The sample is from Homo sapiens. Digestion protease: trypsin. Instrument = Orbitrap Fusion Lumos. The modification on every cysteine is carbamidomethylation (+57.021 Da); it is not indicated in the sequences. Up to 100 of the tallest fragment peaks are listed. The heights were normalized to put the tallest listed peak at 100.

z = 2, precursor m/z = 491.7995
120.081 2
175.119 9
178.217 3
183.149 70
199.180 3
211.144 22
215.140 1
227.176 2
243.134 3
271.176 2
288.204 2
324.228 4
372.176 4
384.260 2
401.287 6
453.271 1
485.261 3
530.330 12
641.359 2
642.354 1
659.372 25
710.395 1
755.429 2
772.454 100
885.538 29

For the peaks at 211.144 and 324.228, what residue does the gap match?
The residue mass of leucine or isoleucine (L/I) is 113.084, which matches the gap of 113.084.

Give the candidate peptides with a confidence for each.
1. PILEELLR - 0.99

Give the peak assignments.
175.12 [y1] | 288.20 [y2] | 401.29 [y3] | 530.33 [y4] | 659.37 [y5] | 772.45 [y6] | 885.54 [y7] | 211.14 [b2] | 324.23 [b3] | 453.27 [b4] | 271.18 [y2-NH3] | 384.26 [y3-NH3] | 641.36 [y5-H2O] | 755.43 [y6-NH3] | 183.15 [a2] | 199.18 [IL-CO internal] | 215.14 [LE-CO internal] | 227.18 [IL internal] | 243.13 [LE internal] | 372.18 [LEE internal] | 485.26 [ILEE internal]

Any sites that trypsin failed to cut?
Missed sites: 0.

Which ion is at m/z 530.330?
The peak at m/z 530.330 is y4: the last 4 residues (ELLR), charge 1+.

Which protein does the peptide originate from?
Protein O-mannosyl-transferase TMTC3 (TMTC3, Q6ZXV5), residues 724 to 731.

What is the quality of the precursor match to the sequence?
Error in ppm: -1.5 (calculated m/z 491.8002).